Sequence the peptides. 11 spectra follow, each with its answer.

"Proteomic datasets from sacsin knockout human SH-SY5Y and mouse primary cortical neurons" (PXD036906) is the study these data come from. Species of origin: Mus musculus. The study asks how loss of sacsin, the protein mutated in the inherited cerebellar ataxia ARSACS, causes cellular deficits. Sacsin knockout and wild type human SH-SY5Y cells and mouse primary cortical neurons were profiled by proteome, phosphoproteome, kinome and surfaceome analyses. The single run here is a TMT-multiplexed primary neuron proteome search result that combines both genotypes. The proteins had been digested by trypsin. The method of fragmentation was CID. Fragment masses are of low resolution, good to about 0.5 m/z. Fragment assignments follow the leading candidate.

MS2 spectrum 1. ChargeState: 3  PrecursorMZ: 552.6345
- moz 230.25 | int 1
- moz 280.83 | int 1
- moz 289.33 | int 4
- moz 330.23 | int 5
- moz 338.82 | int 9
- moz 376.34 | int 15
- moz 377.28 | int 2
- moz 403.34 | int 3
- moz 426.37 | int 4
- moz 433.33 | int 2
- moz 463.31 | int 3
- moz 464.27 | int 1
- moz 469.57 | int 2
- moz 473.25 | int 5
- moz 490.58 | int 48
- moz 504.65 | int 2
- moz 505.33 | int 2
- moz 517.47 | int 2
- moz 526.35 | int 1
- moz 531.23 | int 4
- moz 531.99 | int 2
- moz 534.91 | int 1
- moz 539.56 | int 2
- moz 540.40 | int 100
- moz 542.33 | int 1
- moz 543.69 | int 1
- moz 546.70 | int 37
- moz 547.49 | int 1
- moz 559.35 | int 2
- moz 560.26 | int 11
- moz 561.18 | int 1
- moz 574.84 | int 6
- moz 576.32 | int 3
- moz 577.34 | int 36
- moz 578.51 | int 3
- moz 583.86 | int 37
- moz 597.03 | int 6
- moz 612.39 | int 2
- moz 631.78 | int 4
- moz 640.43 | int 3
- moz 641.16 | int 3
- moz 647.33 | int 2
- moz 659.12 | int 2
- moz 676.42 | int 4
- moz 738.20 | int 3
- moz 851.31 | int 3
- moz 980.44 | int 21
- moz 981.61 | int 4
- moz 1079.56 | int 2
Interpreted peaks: 376.34 y1 +K(tmt) | 577.34 y3 +SN | 289.33 y3 2+ | 676.42 y4 +V | 338.82 y4 2+ | 403.34 y5 2+ +E | 738.20 b4 | 851.31 b5 +L | 426.37 b5 2+ | 980.44 b6 +E | 1079.56 b7 +V | 540.40 b7 2+ | 583.86 b8 2+ +S | 473.25 y2-NH3 | 560.26 y3-NH3 | 531.23 b7-H2O 2+ | 574.84 b8-H2O 2+ | 631.78 b9-H2O 2+ | 490.58 b6 2+ or y2 | 546.70 precursor-H2O 3+ | 377.28 y1 isotope | 561.18 y3-NH3 isotope | 578.51 y3 isotope | 981.61 b6 isotope
Likeliest peptide: (tmt)-EYTDLEVSNK(tmt)
Certainty: 99%
Share of listed intensity explained: 87%
Organism: Mus musculus

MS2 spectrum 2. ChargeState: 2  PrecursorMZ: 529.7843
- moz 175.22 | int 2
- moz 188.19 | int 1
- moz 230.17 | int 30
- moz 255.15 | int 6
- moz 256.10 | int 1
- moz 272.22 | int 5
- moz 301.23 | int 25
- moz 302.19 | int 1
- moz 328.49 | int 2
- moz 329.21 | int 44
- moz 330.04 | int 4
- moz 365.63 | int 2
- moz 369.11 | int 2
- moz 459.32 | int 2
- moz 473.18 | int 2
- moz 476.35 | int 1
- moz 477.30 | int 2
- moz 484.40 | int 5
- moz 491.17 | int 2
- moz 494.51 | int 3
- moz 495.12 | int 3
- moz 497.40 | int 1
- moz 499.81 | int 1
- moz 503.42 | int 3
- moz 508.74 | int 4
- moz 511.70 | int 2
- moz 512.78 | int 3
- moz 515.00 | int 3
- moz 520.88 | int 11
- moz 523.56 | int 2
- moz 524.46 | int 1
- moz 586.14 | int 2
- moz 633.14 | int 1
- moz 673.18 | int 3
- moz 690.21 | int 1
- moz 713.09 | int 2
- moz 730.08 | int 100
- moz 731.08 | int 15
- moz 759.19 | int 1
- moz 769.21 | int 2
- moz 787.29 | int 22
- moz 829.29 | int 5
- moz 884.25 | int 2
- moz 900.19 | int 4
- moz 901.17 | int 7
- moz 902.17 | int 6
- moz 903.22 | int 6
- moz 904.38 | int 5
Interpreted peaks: 272.22 y2 +PR | 730.08 y6 | 365.63 y6 2+ | 329.21 b1 +(tmt)-V | 673.18 b4 +PC(cam)S | 787.29 b5 +N | 255.15 y2-NH3 | 301.23 a1 | 520.88 precursor-H2O 2+ | 731.08 y6 isotope
Likeliest peptide: (tmt)-VPC(cam)SNPR
Certainty: 99%
Share of listed intensity explained: 65%
Organism: Mus musculus

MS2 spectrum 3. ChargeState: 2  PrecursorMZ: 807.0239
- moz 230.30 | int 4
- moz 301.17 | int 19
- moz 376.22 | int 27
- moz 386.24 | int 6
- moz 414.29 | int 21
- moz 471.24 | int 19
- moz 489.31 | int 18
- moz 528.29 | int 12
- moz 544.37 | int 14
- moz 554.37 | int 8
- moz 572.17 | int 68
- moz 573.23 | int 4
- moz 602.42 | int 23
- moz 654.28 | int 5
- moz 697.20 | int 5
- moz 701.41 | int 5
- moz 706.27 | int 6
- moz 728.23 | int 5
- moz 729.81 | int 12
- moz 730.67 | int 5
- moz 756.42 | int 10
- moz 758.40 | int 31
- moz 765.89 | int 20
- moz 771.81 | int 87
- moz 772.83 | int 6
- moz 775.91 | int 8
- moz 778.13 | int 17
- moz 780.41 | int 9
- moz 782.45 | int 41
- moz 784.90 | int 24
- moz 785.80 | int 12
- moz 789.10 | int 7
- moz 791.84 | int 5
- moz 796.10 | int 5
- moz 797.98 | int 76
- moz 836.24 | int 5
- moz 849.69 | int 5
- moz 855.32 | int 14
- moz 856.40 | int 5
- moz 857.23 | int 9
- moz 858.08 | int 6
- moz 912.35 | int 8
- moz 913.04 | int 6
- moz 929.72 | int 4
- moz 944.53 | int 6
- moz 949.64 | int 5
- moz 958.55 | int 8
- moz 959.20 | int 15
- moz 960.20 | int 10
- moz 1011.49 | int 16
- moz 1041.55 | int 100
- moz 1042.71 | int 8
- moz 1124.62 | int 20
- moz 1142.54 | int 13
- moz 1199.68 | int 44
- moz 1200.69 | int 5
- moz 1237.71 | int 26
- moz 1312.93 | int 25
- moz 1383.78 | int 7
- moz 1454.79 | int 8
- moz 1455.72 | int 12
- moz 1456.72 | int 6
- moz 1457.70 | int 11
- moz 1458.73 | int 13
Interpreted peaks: 376.22 y1 +K(tmt) | 489.31 y2 +L | 602.42 y3 +L | 701.41 y4 +V | 758.40 y5 +G | 944.53 y7 +SV | 1041.55 y8 +P | 1142.54 y9 +T | 1199.68 y10 +G | 1312.93 y11 +I | 301.17 b1 +(tmt)-A | 414.29 b2 +I | 471.24 b3 +G | 756.42 b6 +TPS | 855.32 b7 +V | 912.35 b8 +G | 1011.49 b9 +V | 1124.62 b10 +L | 1237.71 b11 +L | 554.37 b4-H2O | 386.24 a2 | 544.37 a4 | 572.17 b4 or y9 2+ | 797.98 precursor-H2O 2+ | 856.40 b7 isotope | 1042.71 y8 isotope | 1200.69 y10 isotope
Likeliest peptide: (tmt)-AIGTPSVGVLLK(tmt)
Certainty: 99%
Share of listed intensity explained: 60%
Organism: Mus musculus

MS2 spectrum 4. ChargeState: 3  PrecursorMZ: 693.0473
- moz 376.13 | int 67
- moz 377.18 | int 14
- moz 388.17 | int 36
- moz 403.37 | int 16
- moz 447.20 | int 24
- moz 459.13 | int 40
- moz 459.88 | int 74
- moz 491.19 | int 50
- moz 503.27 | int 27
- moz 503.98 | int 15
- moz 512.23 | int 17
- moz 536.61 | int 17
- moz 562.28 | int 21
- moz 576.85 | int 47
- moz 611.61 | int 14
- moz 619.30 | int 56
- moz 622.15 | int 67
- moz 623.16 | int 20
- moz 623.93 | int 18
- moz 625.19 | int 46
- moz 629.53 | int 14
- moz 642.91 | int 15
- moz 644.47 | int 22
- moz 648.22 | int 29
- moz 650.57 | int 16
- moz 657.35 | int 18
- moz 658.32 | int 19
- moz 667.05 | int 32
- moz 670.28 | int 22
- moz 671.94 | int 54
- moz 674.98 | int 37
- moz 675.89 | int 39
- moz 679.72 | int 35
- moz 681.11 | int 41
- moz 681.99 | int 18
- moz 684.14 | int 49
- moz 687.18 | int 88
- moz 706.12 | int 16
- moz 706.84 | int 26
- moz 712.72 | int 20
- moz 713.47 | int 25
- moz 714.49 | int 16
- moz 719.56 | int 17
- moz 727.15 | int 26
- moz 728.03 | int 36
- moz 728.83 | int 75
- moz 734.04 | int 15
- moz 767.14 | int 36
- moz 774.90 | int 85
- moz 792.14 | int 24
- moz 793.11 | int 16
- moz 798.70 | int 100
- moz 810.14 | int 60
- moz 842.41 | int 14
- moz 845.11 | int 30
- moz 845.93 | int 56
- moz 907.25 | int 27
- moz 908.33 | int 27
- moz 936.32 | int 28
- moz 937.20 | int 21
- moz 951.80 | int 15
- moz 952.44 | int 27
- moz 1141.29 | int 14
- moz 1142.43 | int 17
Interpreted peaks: 388.17 y3 +NVR | 459.13 y4 +A | 622.15 y5 +Y | 792.14 y7 +GI | 907.25 y8 +D | 1141.29 y10 +SF | 727.15 y13 2+ +PTI | 625.19 b4 | 936.32 b7 +PTI | 512.23 b8 2+ +S | 671.94 b11 2+ +FDG | 728.83 b12 2+ +I | 810.14 b13 2+ +Y | 845.93 b14 2+ +A | 951.80 b16 2+ +NV | 503.27 b8-H2O 2+ | 576.85 b9-H2O 2+ | 687.18 precursor-H2O 3+ | 623.16 y5 isotope | 793.11 y7 isotope | 937.20 b7 isotope
Likeliest peptide: (tmt)-GLPQPTISFDGIYANVR
Certainty: 90%
Share of listed intensity explained: 38%
Organism: Mus musculus

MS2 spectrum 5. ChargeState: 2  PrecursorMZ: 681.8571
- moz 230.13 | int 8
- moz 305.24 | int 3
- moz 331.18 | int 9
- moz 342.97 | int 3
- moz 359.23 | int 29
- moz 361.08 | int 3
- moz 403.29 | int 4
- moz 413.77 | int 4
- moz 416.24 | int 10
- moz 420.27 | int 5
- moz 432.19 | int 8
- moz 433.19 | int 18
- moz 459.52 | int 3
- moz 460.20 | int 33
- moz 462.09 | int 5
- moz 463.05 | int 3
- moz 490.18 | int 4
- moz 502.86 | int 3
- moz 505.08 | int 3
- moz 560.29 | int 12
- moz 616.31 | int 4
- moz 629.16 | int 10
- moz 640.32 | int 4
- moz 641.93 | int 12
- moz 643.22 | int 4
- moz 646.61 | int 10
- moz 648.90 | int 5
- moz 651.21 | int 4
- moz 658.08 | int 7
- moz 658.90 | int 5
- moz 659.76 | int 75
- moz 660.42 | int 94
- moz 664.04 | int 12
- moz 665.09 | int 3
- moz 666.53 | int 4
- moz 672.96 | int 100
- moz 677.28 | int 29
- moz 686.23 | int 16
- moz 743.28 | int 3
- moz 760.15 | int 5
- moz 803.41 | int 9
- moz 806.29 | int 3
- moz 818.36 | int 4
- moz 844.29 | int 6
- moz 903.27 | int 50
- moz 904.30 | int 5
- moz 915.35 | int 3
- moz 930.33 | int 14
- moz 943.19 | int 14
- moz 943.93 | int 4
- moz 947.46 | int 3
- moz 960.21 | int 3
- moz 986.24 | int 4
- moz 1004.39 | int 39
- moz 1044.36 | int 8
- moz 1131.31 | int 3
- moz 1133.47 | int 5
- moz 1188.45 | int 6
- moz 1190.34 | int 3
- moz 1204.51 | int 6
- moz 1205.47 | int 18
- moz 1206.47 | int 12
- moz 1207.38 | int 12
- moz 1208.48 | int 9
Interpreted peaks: 420.27 y4 | 677.28 y7 +GTV | 806.29 y8 +E | 903.27 y9 +P | 1004.39 y10 +T | 359.23 b1 +(tmt)-E | 460.20 b2 +T | 686.23 b4 +PE | 743.28 b5 +G | 844.29 b6 +T | 1044.36 b8 +VT | 1188.45 b10 +SG | 331.18 a1 | 432.19 a2 | 672.96 precursor-H2O 2+ | 904.30 y9 isotope
Likeliest peptide: (tmt)-ETPEGTVTSGR
Certainty: 99%
Share of listed intensity explained: 43%
Organism: Mus musculus

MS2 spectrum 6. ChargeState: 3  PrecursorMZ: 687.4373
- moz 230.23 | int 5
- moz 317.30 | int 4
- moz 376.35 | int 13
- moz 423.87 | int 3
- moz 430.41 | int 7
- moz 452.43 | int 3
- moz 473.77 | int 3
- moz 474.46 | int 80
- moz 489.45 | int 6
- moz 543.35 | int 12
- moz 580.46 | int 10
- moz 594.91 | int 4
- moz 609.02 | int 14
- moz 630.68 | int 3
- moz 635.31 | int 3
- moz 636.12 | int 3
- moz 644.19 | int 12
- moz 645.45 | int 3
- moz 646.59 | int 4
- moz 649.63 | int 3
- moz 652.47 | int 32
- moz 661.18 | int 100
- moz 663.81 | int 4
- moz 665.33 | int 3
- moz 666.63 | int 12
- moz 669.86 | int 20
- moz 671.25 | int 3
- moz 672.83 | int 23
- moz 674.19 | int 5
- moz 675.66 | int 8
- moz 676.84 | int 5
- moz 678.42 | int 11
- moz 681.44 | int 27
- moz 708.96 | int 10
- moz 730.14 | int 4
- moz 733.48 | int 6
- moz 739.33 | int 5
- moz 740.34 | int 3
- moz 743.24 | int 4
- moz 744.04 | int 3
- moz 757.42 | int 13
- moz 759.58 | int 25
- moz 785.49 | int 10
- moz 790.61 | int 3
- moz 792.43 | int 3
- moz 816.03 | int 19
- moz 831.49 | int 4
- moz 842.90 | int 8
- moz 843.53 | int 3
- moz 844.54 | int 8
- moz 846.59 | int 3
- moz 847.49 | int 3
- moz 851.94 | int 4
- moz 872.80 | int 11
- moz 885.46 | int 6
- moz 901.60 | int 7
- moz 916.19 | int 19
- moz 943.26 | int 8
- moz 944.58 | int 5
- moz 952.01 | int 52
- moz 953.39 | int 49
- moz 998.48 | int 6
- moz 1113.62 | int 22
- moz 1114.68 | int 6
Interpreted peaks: 376.35 y1 +K(tmt) | 733.48 y2 +K(tmt) | 846.59 y3 +L | 474.46 y4 2+ +T | 580.46 y6 2+ +PD | 609.02 y7 2+ +G | 652.47 y8 2+ +S | 708.96 y9 2+ +L | 759.58 y10 2+ +T | 816.03 y11 2+ +L | 872.80 y12 2+ +L | 317.30 b1 +(tmt)-S | 430.41 b2 +L | 543.35 b3 +L | 757.42 b5 +TL | 844.54 b6 +S | 901.60 b7 +G | 998.48 b8 +P | 1113.62 b9 +D | 644.19 b4 or y8-NH3 2+ | 681.44 precursor-H2O 3+ | 1114.68 b9 isotope
Likeliest peptide: (tmt)-SLLTLSGPDTLK(tmt)K(tmt)
Certainty: 99%
Share of listed intensity explained: 44%
Organism: Mus musculus

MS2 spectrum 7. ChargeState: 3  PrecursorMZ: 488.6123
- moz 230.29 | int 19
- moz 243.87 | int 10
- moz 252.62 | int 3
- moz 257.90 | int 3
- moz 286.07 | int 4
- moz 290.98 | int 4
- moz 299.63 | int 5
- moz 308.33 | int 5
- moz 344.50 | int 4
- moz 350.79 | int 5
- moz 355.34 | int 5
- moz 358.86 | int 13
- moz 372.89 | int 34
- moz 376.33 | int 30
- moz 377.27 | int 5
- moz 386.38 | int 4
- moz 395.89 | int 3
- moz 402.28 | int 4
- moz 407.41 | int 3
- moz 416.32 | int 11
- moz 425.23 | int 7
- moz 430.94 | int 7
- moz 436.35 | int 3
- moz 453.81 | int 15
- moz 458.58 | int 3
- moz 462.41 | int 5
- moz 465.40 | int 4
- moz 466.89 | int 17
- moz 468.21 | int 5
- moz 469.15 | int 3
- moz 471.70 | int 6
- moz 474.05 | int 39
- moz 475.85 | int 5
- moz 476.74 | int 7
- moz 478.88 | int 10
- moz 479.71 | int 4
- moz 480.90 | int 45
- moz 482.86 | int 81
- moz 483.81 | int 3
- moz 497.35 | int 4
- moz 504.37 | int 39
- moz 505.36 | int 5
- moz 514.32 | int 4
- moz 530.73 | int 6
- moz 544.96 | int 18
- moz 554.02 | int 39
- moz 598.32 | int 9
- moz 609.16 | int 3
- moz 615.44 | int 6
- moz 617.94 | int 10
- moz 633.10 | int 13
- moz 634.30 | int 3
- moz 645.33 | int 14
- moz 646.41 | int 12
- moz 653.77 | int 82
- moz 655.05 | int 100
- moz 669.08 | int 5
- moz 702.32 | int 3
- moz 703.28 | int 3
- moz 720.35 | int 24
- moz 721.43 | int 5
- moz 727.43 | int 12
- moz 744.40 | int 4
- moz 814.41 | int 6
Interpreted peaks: 376.33 y1 +K(tmt) | 504.37 y2 +Q | 720.35 y4 +SE | 425.23 y5 2+ +E | 475.85 y6 2+ +T | 386.38 b1 +(tmt)-R | 514.32 b2 +Q | 744.40 b4 +TE | 372.89 b4 2+ | 480.90 b6 2+ +SE | 544.96 b7 2+ +Q | 466.89 y6-H2O 2+ | 598.32 b3-NH3 | 727.43 b4-NH3 | 416.32 b5 2+ or y5-H2O 2+ | 482.86 precursor-H2O 3+ | 377.27 y1 isotope | 505.36 y2 isotope | 721.43 y4 isotope
Likeliest peptide: (tmt)-RQTESEQK(tmt)
Certainty: 99%
Share of listed intensity explained: 41%
Organism: Mus musculus

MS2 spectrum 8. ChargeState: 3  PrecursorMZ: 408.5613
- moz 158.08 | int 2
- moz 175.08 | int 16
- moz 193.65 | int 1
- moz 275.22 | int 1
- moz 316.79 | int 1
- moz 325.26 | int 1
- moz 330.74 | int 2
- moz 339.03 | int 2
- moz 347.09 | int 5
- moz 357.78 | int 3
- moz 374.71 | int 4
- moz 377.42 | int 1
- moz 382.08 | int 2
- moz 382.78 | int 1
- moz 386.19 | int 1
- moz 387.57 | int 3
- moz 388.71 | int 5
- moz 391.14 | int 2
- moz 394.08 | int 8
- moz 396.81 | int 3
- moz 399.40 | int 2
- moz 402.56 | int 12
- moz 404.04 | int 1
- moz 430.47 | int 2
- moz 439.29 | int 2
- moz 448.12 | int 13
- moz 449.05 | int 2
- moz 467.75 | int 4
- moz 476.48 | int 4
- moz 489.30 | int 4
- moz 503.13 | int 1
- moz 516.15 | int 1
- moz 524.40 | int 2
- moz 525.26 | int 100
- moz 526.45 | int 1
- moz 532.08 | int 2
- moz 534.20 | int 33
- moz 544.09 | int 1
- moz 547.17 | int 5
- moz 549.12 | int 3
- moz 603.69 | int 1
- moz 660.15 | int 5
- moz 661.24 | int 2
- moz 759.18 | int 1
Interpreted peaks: 175.08 y1 +R | 347.09 y3 +GD | 448.12 y4 +T | 547.17 y5 +V | 549.12 b2 +(tmt)-RY | 339.03 b3 2+ +Q | 388.71 b4 2+ +V | 439.29 b5 2+ +T | 467.75 b6 2+ +G | 525.26 b7 2+ +D | 402.56 precursor-H2O 3+ | 449.05 y4 isotope
Likeliest peptide: (tmt)-RYQVTGDR
Certainty: 99%
Share of listed intensity explained: 63%
Organism: Mus musculus

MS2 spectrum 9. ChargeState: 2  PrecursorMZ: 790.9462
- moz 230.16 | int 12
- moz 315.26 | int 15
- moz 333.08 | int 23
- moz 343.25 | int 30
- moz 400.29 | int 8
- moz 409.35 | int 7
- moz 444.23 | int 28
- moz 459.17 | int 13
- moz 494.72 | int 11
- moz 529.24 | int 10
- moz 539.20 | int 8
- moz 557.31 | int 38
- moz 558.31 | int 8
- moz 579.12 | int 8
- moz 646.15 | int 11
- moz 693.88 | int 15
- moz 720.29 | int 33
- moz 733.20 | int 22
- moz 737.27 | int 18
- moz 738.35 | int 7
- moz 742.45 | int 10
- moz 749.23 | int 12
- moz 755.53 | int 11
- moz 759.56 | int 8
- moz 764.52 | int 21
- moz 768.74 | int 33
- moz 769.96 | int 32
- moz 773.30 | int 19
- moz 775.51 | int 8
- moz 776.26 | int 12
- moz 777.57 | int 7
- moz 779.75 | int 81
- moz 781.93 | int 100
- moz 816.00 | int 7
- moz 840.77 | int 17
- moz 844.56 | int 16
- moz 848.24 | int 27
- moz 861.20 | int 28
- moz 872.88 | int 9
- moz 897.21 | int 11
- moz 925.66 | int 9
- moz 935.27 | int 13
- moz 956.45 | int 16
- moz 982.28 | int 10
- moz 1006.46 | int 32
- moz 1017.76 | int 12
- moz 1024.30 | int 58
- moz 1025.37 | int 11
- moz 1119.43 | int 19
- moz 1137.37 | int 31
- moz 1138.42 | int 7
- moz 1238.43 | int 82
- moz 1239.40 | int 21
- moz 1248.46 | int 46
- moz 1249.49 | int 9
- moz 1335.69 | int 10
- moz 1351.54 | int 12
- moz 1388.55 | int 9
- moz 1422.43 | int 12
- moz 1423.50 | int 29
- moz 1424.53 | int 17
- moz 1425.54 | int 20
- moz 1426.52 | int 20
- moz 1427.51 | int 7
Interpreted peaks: 333.08 y3 +SAR | 646.15 y6 +ALE | 733.20 y7 +S | 861.20 y8 +Q | 1024.30 y9 +Y | 1137.37 y10 +L | 1238.43 y11 +T | 343.25 b1 +(tmt)-L | 444.23 b2 +T | 557.31 b3 +L | 720.29 b4 +Y | 848.24 b5 +Q | 935.27 b6 +S | 1006.46 b7 +A | 1119.43 b8 +L | 1248.46 b9 +E | 1335.69 b10 +S | 539.20 b3-H2O | 1388.55 b11-H2O | 529.24 a3 | 781.93 precursor-H2O 2+ | 558.31 b3 isotope | 1025.37 y9 isotope | 1138.42 y10 isotope | 1239.40 y11 isotope | 1249.49 b9 isotope
Likeliest peptide: (tmt)-LTLYQSALESAR
Certainty: 99%
Share of listed intensity explained: 55%
Organism: Mus musculus

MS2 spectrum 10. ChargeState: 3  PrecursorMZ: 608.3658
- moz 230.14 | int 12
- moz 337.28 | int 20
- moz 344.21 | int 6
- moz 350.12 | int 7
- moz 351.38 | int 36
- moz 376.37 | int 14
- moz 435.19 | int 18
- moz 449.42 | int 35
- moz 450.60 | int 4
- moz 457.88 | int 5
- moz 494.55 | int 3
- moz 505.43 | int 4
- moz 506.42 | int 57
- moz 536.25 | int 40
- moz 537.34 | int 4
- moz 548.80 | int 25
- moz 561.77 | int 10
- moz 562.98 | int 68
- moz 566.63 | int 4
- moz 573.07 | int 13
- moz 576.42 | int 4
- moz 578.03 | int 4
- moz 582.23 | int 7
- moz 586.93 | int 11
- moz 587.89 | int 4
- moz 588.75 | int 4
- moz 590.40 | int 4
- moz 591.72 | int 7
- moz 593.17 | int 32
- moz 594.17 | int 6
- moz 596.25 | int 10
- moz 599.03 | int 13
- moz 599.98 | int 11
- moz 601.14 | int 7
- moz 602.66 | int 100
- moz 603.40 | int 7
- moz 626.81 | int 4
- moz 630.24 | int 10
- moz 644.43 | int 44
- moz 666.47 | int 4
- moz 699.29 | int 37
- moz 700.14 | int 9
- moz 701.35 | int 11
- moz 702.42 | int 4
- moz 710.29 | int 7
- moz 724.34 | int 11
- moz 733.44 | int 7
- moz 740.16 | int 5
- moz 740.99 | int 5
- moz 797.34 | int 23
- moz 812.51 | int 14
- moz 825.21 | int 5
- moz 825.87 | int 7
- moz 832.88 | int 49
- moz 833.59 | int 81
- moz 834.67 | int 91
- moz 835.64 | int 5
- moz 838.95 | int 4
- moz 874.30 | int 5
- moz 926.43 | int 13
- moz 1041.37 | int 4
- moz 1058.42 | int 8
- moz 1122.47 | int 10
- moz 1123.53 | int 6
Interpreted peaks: 376.37 y1 +K(tmt) | 536.25 y2 +C(cam) | 699.29 y3 +Y | 350.12 y3 2+ | 812.51 y4 +L | 926.43 y5 +N | 1122.47 y7 +PV | 561.77 y7 2+ | 344.21 b1 +(tmt)-N | 701.35 b2 +K(tmt) | 351.38 b2 2+ | 449.42 b4 2+ +PV | 506.42 b5 2+ +N | 562.98 b6 2+ +L | 644.43 b7 2+ +Y | 724.34 b8 2+ +C(cam) | 602.66 precursor-H2O 3+ | 537.34 y2 isotope | 700.14 y3 isotope | 702.42 b2 isotope | 1123.53 y7 isotope
Likeliest peptide: (tmt)-NK(tmt)PVNLYC(cam)K(tmt)
Certainty: 99%
Share of listed intensity explained: 49%
Organism: Mus musculus

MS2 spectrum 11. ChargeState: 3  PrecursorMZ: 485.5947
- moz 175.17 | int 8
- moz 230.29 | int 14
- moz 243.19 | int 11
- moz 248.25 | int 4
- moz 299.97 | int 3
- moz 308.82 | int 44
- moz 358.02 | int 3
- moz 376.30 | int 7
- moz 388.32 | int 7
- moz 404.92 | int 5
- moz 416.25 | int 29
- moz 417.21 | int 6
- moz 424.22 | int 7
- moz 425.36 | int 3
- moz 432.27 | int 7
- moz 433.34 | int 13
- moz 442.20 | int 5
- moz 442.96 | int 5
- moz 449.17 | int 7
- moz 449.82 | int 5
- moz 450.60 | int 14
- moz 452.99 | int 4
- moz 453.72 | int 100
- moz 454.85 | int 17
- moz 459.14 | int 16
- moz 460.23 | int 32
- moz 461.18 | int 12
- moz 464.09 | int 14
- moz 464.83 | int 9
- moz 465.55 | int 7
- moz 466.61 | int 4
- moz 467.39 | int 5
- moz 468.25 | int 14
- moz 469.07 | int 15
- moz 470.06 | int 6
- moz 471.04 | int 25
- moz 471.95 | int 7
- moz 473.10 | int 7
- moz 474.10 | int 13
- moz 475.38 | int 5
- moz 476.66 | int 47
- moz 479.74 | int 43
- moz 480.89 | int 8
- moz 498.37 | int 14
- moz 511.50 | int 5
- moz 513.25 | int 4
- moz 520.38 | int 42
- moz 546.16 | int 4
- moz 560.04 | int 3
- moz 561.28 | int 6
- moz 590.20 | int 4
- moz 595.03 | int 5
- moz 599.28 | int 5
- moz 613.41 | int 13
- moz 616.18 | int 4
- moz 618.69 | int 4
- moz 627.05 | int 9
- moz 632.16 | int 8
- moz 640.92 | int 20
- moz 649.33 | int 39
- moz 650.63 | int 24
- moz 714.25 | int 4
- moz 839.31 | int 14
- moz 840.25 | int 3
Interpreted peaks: 175.17 y1 +R | 460.23 y4 +PST | 308.82 y5 2+ +R | 520.38 y9 2+ | 416.25 b1 +(tmt)-W | 513.25 b2 +P | 839.31 b5 +PND | 498.37 b6 2+ +R | 640.92 b9 2+ +PST | 442.20 y4-H2O | 388.32 a1 | 632.16 b9-H2O 2+ or b9-NH3 2+ | 479.74 precursor-H2O 3+ | 417.21 b1 isotope | 461.18 y4 isotope | 840.25 b5 isotope
Likeliest peptide: (tmt)-WPPNDRPSTR
Certainty: 99%
Share of listed intensity explained: 34%